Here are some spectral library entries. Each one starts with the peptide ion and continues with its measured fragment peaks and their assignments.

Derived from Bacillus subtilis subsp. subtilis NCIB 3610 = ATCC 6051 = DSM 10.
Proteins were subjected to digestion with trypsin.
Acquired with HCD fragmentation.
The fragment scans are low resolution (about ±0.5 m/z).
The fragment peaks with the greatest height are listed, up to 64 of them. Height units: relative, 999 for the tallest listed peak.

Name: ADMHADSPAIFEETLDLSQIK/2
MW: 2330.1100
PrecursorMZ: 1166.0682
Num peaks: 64
260.17 546 y2
268.99 556
272.09 258
305.98 218
324.22 337
329.22 376
330.23 219
340.14 399
342.03 240
360.08 250
371.17 259 y3-NH3
388.30 240 y3
410.11 238
411.08 443
427.21 780
429.16 230
455.10 990 b4
456.11 478
457.12 228
475.14 374 y4
476.07 297
488.32 249
489.08 323
498.12 306 a5
499.35 243
526.11 663 b5
527.31 354
541.17 351
542.28 477
558.09 226
575.23 217
580.13 269
588.38 701 y5 or y10^2+
589.34 247
641.13 581 b6
642.00 485
658.00 234
659.26 218
660.17 247
703.31 318 y6
710.26 304 b7-H2O
728.14 999 b7
729.17 494 b7 isotope
758.31 230 b14^2+
806.79 311
814.43 357
815.29 309
821.41 224
896.17 217 b9
897.03 272
917.39 243 y8
1009.30 374 b10
1010.40 258 b10 isotope
1037.12 238
1045.92 238
1047.11 264
1064.37 246
1073.27 350
1074.51 286
1148.56 291
1157.46 591
1158.29 307
1175.48 238 y10
1177.56 234
Certainty: confident, 99%